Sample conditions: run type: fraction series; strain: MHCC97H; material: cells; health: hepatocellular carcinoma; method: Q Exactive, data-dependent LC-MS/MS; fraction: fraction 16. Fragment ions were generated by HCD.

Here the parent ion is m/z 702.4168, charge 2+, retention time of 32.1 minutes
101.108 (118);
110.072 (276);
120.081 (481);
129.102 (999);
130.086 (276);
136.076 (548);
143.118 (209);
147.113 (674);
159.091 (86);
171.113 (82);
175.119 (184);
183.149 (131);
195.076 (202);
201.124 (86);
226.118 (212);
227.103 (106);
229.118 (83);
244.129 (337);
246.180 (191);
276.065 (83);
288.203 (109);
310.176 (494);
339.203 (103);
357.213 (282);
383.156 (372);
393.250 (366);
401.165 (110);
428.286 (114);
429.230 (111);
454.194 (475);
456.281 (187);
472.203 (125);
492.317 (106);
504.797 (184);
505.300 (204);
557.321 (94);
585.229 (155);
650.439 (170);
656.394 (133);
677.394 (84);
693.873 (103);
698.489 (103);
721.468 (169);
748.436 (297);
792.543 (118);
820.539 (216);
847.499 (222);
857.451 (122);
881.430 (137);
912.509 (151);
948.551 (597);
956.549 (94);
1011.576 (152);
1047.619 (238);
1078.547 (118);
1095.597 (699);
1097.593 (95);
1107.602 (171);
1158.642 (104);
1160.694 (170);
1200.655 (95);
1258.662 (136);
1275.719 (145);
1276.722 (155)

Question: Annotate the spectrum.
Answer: [(147.113, "y1"), (246.180, "y2"), (393.250, "y3"), (492.317, "y4"), (677.394, "y6"), (339.203, "y6^2"), (748.436, "y7"), (847.499, "y8"), (948.551, "y9"), (1047.619, "y10"), (1160.694, "y11"), (1275.719, "y12"), (244.129, "b2"), (357.213, "b3"), (456.281, "b4"), (557.321, "b5"), (656.394, "b6"), (912.509, "b9"), (1011.576, "b10"), (1158.642, "b11"), (129.102, "y1-H2O"), (130.086, "y1-NH3"), (226.118, "b2-H2O"), (227.103, "b2-NH3"), (101.108, "a1"), (428.286, "a4"), (143.118, "internal VA-CO"), (171.113, "internal VA"), (201.124, "internal VT"), (229.118, "internal DI"), (429.230, "internal DIVT"), (120.081, "imm F"), (1276.722, "y12+i")]

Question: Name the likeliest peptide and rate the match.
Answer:
1. KDIVTVANAVFVK, high, 99%
Probable co-eluting peptide: GRLPLLAVC[+57.0215]DYK (2+, m/z 702.89): y2 310.176, y4 585.229, b7 721.468, b8 820.539, b10 1095.597, b11 1258.662